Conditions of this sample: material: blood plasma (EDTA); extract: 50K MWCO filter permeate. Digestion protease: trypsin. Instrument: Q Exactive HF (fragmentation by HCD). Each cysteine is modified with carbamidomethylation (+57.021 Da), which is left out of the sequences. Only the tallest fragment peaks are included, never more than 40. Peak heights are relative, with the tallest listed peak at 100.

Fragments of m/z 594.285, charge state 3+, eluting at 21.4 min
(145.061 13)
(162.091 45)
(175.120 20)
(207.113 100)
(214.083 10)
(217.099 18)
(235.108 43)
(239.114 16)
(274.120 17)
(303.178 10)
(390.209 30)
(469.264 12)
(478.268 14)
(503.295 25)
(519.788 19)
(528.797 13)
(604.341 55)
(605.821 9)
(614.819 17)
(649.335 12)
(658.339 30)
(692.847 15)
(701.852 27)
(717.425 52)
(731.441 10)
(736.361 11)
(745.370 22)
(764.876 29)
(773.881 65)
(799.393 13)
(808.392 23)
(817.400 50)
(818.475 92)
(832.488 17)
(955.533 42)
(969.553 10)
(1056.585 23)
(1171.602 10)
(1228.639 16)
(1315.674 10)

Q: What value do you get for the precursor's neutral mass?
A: Applying (m/z − 1.00728) × 3 yields 1779.833 Da.

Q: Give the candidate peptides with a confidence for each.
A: FSGSSSGN[Deamidated]THTLTISGAR
Reliability: very high

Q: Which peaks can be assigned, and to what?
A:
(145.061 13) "internal SG"
(162.091 45) "n/a"
(175.120 20) "y1"
(207.113 100) "a2"
(214.083 10) "n/a"
(217.099 18) "b2-H2O"
(235.108 43) "b2"
(239.114 16) "internal TH"
(274.120 17) "b3-H2O"
(303.178 10) "y3"
(390.209 30) "y4"
(469.264 12) "y9-H2O++"
(478.268 14) "y9++"
(503.295 25) "y5"
(519.788 19) "y10-H2O++"
(528.797 13) "y10++"
(604.341 55) "y6"
(605.821 9) "y12-H2O++"
(614.819 17) "y12++"
(649.335 12) "y13-H2O++"
(658.339 30) "y13++"
(692.847 15) "y14-H2O++"
(701.852 27) "y14++"
(717.425 52) "y7"
(731.441 10) "n/a"
(736.361 11) "y15-H2O++"
(745.370 22) "y15++"
(764.876 29) "y16-H2O++"
(773.881 65) "y16++"
(799.393 13) "n/a"
(808.392 23) "y17-H2O++"
(817.400 50) "y17++"
(818.475 92) "y8"
(832.488 17) "n/a"
(955.533 42) "y9"
(969.553 10) "n/a"
(1056.585 23) "y10"
(1171.602 10) "y11"
(1228.639 16) "y12"
(1315.674 10) "y13"

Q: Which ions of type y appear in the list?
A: y1, y3, y4, y5, y6, y7, y8, y9, y10, y11, y12, y13, y14, y15, y16 and y17.

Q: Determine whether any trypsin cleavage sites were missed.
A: Missed sites: 0.

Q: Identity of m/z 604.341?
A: Ion: y6. m/z: 604.341. Corresponds to the last 6 residues (TISGAR), charge 1+.